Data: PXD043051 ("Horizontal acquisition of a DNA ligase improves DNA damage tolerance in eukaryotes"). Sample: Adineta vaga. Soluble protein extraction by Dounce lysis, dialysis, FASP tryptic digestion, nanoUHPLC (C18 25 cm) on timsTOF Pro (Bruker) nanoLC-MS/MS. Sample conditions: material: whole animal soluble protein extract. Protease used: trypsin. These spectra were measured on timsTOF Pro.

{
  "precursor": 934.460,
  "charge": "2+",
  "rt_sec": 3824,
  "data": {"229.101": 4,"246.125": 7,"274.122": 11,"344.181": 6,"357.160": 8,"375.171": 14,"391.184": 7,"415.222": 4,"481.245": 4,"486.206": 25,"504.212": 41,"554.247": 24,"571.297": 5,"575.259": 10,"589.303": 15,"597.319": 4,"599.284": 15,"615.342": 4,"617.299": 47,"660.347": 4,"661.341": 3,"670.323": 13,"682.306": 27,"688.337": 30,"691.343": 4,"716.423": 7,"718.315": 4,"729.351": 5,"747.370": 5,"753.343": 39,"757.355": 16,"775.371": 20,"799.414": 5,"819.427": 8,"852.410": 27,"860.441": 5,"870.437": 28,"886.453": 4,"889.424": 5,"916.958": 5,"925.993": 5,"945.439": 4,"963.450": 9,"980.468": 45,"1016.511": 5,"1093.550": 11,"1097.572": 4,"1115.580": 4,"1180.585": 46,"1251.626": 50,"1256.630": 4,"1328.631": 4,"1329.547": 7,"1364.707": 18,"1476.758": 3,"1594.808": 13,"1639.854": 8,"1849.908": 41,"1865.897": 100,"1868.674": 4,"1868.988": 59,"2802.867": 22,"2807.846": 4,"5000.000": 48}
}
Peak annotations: 391.184: y(3) +EDK, 554.247: y(4) +Y, 682.306: y(5) +Q, 753.343: y(6) +A, 852.410: y(7) +V, 980.468: y(8) +Q, 1093.550: y(9) +I, 1180.585: y(10) +S, 1251.626: y(11) +A, 1364.707: y(12) +I, 747.370: y(13)(2+) +E, 1594.808: y(14) +T, 274.122: b(2) +C(cam)L, 375.171: b(3) +T, 504.212: b(4) +E, 617.299: b(5) +I, 688.337: b(6) +A, 775.371: b(7) +S, 1016.511: b(9) +IQ, 1115.580: b(10) +V, 963.450: y(8)-17, 357.160: b(3)-18, 486.206: b(4)-18, 599.284: b(5)-18, 670.323: b(6)-18, 757.355: b(7)-18, 870.437: b(8)-18, 1097.572: b(10)-18, 246.125: a(2), 589.303: a(5), 344.181: internal LTE, 415.222: internal TEIA
Possible identities:
1) C(cam)LTEIASIQVAQYEDK - high
PTMs: carbamidomethylation on C1
Chemical formula: C80H130N20O29S
Intensity explained: 61%
Cleavages seen: 12 of 15
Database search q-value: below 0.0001
Observed mass: 1866.905 Da